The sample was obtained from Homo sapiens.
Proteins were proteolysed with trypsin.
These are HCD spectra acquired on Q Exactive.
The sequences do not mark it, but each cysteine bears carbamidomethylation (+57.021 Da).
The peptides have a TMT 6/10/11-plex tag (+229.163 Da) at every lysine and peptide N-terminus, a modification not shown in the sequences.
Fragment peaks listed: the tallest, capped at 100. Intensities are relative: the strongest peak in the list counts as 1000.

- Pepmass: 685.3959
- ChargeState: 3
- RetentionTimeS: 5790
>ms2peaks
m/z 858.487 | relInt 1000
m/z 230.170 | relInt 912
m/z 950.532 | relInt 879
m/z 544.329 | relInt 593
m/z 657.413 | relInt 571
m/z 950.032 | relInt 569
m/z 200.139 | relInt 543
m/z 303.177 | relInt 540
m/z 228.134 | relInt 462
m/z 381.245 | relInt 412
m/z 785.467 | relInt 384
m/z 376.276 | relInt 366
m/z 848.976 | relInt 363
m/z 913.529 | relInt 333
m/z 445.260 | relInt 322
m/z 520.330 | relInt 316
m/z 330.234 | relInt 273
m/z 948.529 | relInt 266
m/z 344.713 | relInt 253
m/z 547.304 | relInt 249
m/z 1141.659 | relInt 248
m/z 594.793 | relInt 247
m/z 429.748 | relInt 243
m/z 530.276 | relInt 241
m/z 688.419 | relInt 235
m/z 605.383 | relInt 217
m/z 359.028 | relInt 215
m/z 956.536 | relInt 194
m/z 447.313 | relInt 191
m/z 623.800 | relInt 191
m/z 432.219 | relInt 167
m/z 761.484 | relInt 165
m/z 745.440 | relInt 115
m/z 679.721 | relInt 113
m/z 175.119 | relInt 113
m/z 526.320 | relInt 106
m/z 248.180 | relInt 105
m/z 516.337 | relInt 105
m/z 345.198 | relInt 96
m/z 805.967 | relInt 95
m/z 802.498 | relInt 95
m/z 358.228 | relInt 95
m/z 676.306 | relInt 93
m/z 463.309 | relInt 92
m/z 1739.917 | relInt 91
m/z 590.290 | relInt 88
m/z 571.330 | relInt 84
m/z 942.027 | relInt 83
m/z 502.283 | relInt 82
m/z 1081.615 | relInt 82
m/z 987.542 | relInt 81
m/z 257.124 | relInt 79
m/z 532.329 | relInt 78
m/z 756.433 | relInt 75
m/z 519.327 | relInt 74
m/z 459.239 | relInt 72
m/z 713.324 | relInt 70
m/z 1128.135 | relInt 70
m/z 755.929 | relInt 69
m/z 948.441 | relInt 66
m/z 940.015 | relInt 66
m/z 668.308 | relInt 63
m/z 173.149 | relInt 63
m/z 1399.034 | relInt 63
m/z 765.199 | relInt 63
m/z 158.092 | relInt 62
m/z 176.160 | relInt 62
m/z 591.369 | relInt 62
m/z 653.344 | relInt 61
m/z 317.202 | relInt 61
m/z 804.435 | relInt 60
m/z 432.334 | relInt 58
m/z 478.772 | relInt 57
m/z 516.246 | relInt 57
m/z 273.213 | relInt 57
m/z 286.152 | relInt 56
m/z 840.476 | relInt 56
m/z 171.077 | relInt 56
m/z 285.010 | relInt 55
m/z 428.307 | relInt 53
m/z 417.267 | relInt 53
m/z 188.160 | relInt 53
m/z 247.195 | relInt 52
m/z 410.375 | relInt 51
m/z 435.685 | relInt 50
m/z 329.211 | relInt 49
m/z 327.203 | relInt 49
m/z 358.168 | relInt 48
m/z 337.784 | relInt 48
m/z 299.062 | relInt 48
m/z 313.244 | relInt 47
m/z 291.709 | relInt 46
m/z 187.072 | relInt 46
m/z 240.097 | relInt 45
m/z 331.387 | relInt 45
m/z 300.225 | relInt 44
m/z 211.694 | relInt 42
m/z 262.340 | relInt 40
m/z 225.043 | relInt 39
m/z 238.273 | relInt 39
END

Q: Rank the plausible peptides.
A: QSVIQQPAPDRGTAK (confident)

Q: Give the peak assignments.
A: [(230.170, "whole tag"), (544.329, "b3"), (657.413, "b4"), (381.245, "y5^2"), (785.467, "b5"), (376.276, "y1"), (848.976, "y14^2"), (913.529, "b6"), (445.260, "b2"), (330.234, "a1"), (1141.659, "y9"), (605.383, "y4"), (956.536, "y7-NH3"), (447.313, "y2"), (761.484, "y5"), (679.721, "parent-NH3^3"), (526.320, "b3-H2O"), (516.337, "a3"), (358.228, "b1"), (571.330, "y9^2"), (1081.615, "b8"), (257.124, "int. QQ"), (756.433, "y12^2 M+1"), (755.929, "y12^2"), (804.435, "b13^2"), (478.772, "y7-NH3^2"), (417.267, "a2")]

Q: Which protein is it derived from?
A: Zinc finger and SCAN domain-containing protein 18 (ZSCAN18, Q8TBC5), residues 352 to 366.

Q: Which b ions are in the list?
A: b1, b2, b3, b4, b5, b6, b8 and b13.